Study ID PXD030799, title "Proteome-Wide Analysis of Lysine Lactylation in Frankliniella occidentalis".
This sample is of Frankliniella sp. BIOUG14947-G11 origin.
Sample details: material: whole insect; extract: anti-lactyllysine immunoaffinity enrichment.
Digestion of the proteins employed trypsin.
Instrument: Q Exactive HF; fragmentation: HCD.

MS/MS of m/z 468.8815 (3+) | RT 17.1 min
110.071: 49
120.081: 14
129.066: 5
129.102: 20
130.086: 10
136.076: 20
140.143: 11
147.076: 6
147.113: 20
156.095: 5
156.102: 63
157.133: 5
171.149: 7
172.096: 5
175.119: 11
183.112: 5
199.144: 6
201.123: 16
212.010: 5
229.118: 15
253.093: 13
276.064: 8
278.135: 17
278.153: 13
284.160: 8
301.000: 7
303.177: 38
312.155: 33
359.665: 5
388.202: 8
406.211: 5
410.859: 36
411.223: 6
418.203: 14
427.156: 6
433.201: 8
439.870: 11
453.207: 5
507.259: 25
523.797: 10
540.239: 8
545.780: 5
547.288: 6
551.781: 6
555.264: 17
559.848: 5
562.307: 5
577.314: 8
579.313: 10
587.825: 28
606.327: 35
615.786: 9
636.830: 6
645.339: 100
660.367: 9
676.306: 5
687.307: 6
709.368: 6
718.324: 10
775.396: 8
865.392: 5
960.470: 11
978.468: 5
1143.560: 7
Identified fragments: y1 +R 175.119, y2 +Q 303.177, y3 +D 418.203, y4 +H 555.264, y4^2+ 278.135, y5 +Y 718.324, y5^2+ 359.665, y6 +F 865.392, y6^2+ 433.201, y7 +I 978.468, y9^2+ +HD 615.786, y9^3+ 410.859, y10^3+ +S 439.870, b4 427.156, b5 +I 540.239, b6 +F 687.307, y7-H2O 960.470, a2 147.076, internal-SHDI 453.207, immonium H 110.071, immonium F 120.081, immonium Y 136.076
Suggested sequence: SSHDIFYHDQR
Estimated probability: 0.99
Other contenders: none found
Mods: none
Mass error: +0.6 ppm
Bond coverage: 9 of 10
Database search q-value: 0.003
Protein match: Cytochrome c oxidase subunit 4 (LOC113204162, A0A6J1S1U7)
Protein positions: 21-31
Termini: one end was not made by the enzyme
Order taken from the database: H3-D4